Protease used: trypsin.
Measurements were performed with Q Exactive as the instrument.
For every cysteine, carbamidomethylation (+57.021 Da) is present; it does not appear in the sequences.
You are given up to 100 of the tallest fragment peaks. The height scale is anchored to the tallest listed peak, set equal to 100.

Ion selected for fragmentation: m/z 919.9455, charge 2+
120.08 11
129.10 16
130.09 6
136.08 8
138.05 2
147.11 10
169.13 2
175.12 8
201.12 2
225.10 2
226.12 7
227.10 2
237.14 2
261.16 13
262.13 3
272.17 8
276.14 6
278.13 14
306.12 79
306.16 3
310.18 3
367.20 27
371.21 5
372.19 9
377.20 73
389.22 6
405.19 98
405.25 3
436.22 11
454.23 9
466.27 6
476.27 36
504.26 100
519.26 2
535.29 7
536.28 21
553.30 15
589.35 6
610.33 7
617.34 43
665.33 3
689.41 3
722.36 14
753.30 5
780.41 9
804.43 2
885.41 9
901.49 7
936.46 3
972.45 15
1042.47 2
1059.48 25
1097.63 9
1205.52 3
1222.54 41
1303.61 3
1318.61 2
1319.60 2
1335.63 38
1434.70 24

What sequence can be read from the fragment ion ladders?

The precursor at m/z 919.9455 with charge 2+ has a neutral mass of 1837.876 Da.

y ions: C-terminus first, starting mass water plus a proton (19.018):
y1 147.11: +128.09 = K
y2 261.16: +114.05 = N
y3 389.22: +128.06 = Q
y4 536.28: +147.06 = F
y5 665.33: +129.05 = E
y6 722.36: +57.03 = G
y7 885.41: +163.05 = Y
y8 972.45: +87.04 = S
y9 1059.48: +87.03 = S
y10 1222.54: +163.06 = Y
y11 1335.63: +113.09 = L/I
y12 1434.70: +99.07 = V
End of the y ladder to MH+: 404.18 = a gap, not read here

b ladder, starting at 1.007 for a proton, read from the N-terminus:
b? 306.12: +305.11 = a gap, not read here
b? 405.19: +99.07 = V
b? 504.26: +99.07 = V
b? 617.34: +113.08 = L/I
b? 780.41: +163.07 = Y
b? 1303.61: +523.20 = a gap, not read here

Partial sequence: [305.11]VVLYSSYGEFQNK. Any L could be I.

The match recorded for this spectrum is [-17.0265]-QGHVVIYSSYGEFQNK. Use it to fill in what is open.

305.11 = [-17.0265]-QGH (calculated 305.112)
Calculated mass 1837.864 Da; observed 1837.876 Da.

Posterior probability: 99%
Matched peaks: 120.08 [Imm-F], 129.10 [y1-H2O], 130.09 [y1-NH3], 136.08 [Imm-Y], 147.11 [y1], 237.14 [HV internal], 261.16 [y2], 276.14 [FQ internal], 278.13 [a3], 306.12 [b3], 371.21 [y3-H2O], 372.19 [y3-NH3], 377.20 [a4], 389.22 [y3], 405.19 [b4], 476.27 [a5], 504.26 [b5], 519.26 [y4-NH3], 536.28 [y4], 589.35 [a6], 617.34 [b6], 665.33 [y5], 722.36 [y6], 780.41 [b7], 885.41 [y7], 936.46 [b9-H2O], 972.45 [y8], 1042.47 [y9-NH3], 1059.48 [y9], 1205.52 [y10-NH3], 1222.54 [y10], 1303.61 [b12], 1318.61 [y11-NH3], 1319.60 [y11-NH3+i], 1335.63 [y11], 1434.70 [y12]